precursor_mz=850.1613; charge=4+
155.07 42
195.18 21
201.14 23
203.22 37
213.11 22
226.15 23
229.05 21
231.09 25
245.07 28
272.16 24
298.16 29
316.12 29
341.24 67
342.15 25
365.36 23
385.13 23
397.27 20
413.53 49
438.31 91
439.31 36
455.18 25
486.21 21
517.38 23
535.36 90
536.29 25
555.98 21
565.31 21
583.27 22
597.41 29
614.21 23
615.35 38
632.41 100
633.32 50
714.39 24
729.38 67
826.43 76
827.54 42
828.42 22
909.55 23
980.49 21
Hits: unidentified

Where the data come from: Biological source: Mus musculus. Instrument: Orbitrap Fusion Lumos. Fragment m/z values are accurate only to about 0.5.